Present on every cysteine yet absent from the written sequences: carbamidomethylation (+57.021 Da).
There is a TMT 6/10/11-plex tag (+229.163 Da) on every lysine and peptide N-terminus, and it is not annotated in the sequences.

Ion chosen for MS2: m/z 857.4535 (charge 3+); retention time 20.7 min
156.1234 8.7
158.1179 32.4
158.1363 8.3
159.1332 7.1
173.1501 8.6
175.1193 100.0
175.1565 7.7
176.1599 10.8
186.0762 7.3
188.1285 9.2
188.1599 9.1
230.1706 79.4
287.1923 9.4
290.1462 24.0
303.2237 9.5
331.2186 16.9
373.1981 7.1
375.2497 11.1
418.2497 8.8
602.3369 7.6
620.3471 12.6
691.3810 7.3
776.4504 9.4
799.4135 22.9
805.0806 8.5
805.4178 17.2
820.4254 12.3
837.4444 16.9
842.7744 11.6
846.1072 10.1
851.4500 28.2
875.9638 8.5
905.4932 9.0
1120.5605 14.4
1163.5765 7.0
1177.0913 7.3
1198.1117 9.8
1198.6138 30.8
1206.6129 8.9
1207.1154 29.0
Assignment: TSTTAEKTEEEEKEDR
Assignment confidence: firm, 99%
Other possibilities: n/a
PTMs: only the fixed ones
Molecular formula: C98[13C]12H183N24[15N]3O42
Monoisotopic mass: 2569.3328 Da
Species: Mus musculus
Observed mass: 2569.339 Da
Order not fixed by the main ion series: K7-E9, K13-E14
Fragment ions:
175.1193: y(1)
230.1706: whole tag
1198.6138: b(15)++
851.4500: precursor-H2O+++
290.1462: y(2)
331.2186: b(1)
1120.5605: y(15)++
620.3471: b(4)
820.4254: b(6)
303.2237: a(1)
776.4504: y(4)
905.4932: y(5)
418.2497: b(2)
875.9638: y(10)++
602.3369: b(4)-H2O
691.3810: b(5)
1163.5765: y(7)

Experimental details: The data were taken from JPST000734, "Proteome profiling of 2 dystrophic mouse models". Derived from Mus musculus. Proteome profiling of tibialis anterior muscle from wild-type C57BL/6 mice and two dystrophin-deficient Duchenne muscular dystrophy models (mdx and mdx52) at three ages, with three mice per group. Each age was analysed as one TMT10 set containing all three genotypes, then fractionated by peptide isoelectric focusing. Experimental condition: strain: C57BL/6 background; material: tibialis anterior muscle; health: mixed: healthy and Duchenne muscular dystrophy models; multiplexed genotypes: wild type, mdx, mdx52 (3 mice each); fraction: IEF fraction 43. Protease: trypsin. Instrument and fragmentation method: Q Exactive, HCD.